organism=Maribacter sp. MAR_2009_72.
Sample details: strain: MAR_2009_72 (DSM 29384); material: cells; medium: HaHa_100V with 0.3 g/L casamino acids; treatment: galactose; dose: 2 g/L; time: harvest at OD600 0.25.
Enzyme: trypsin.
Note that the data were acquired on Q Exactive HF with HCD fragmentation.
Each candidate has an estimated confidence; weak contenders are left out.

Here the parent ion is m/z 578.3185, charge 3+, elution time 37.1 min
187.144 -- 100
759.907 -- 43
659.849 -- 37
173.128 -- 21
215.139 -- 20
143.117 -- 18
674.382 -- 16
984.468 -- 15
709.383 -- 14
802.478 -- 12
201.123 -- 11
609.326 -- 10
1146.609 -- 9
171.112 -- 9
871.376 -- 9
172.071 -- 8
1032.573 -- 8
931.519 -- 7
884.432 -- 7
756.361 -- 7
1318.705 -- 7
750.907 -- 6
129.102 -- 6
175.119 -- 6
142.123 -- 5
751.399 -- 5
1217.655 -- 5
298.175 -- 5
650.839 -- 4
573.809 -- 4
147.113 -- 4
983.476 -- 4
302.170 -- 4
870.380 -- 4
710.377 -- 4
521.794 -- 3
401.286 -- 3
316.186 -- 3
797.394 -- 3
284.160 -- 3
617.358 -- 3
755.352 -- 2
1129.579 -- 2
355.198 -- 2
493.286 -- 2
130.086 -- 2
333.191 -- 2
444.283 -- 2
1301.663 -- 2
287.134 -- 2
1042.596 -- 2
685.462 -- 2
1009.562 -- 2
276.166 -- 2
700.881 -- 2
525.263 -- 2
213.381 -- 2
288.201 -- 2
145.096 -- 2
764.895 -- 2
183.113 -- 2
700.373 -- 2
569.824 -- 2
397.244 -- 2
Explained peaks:
y1: 175.12
y2: 288.20
y3: 401.29
y5: 617.36
y6: 674.38
y7: 802.48
y8: 931.52
y9: 1032.57
y10: 1146.61
y10++: 573.81
y11: 1217.66
y11++: 609.33
y12: 1318.71
y12++: 659.85
y13++: 709.38
y14++: 759.91
b2: 215.14
b3: 316.19
y10-NH3: 1129.58
y12-NH3: 1301.66
y12-H2O++: 650.84
y13-H2O++: 700.37
y14-H2O++: 750.91
y14-NH3++: 751.40
b3-H2O: 298.18
b4-H2O: 397.24
a2: 187.14
TV-CO internal: 173.13
TV-H2O internal: 183.11
TV internal: 201.12
TVT-H2O internal: 284.16
TAN internal: 287.13
TVT internal: 302.17
y13-H2O++ 13C: 700.88
Peptide: TITVTANTEKGSELLR
Reliability: 65%
Also possible: TITVTANTEKGSEILR [30%]
Observed mass: 1731.934 Da